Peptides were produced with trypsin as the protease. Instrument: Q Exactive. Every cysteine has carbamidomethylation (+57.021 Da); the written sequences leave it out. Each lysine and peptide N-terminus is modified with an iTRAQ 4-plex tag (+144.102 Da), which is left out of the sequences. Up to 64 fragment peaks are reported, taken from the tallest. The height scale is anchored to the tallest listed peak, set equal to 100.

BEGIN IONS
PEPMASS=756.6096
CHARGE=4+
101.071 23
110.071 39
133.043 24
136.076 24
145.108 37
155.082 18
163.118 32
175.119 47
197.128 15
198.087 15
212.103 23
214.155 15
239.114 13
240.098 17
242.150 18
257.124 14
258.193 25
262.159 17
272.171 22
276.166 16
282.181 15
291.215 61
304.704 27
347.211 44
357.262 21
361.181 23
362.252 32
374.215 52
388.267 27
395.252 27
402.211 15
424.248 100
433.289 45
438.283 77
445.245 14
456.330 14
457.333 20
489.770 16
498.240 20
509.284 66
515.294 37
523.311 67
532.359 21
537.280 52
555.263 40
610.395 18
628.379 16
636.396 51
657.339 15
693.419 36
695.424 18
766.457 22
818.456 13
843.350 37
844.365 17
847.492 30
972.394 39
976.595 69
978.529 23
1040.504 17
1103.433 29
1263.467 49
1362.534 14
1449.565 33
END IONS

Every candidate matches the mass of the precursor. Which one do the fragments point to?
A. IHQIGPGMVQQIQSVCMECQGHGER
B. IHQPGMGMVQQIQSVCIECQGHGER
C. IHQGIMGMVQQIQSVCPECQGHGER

Candidate A.

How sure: 99%
Assigned peaks: 101.071 -> imm Q, 110.071 -> imm H, 133.043 -> imm C(cam), 145.108 -> cleaved tag, 155.082 -> internal-GP, 175.119 -> y1, 212.103 -> internal-GPG, 214.155 -> internal-QI-CO, 242.150 -> internal-QI, 257.124 -> internal-QQ, 258.193 -> b1, 262.159 -> b3^2, 347.211 -> b5^2, 361.181 -> y3, 395.252 -> b2, 424.248 -> b7^2, 489.770 -> b8^2, 498.240 -> y4, 523.311 -> b3, 555.263 -> y5, 636.396 -> b4, 693.419 -> b5, 843.350 -> y7, 847.492 -> b7, 972.394 -> y8, 978.529 -> b8, 1103.433 -> y9, 1263.467 -> y10, 1362.534 -> y11, 1449.565 -> y12